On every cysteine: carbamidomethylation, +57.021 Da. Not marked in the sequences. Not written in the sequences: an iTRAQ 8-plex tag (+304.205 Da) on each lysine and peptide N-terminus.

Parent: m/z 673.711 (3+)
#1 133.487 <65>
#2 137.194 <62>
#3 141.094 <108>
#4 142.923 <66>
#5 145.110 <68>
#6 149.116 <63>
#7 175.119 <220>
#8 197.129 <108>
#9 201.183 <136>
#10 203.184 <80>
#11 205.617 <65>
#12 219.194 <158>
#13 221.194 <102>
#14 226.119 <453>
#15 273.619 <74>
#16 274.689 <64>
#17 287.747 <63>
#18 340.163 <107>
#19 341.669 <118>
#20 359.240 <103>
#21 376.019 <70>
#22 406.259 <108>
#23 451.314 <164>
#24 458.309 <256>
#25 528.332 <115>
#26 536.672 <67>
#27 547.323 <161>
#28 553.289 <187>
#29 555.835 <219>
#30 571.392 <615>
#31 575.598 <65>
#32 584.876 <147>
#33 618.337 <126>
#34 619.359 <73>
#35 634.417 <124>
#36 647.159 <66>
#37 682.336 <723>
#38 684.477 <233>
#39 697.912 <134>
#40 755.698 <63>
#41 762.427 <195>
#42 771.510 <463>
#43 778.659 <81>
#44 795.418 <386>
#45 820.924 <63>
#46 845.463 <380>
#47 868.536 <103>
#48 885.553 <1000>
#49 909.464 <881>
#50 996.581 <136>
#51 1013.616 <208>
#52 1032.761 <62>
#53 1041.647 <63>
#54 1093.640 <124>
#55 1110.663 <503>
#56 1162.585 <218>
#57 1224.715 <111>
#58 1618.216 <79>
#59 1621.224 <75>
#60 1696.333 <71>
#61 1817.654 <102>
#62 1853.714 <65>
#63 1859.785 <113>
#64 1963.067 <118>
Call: TM(+15.99)EINPQNSIIVALR [99%]
Mods: oxidation on M2; Chemical formula: C80[13C]7H151N24[15N]O27S; Monoisotopic mass: 2018.1137 Da; Intensity explained: 65%; Cleavages seen: 12 of 14; Precursor neutral mass: 2018.111 Da
Fragment assignments:
  885.553 y8
  909.464 b5
  682.336 b3
  571.392 y5
  1110.663 y10
  771.510 y7
  226.119 internal PQ
  795.418 b4
  845.463 b5-CH4SO
  458.309 y4
  684.477 y6
  175.119 y1
  555.835 y10(2+)
  1013.616 y9
  547.323 y10-NH3(2+)
  996.581 y9-NH3
  618.337 b3-CH4SO
  1093.640 y10-NH3
  1224.715 y11
  406.259 b1
  340.163 internal NPQ
  359.240 y3

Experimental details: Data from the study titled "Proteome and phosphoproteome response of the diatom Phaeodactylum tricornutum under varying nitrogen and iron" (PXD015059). Derived from Phaeodactylum tricornutum. Conditions of this sample: material: cells; fraction: fraction 1. What were the spectra measured on? LTQ Orbitrap Velos.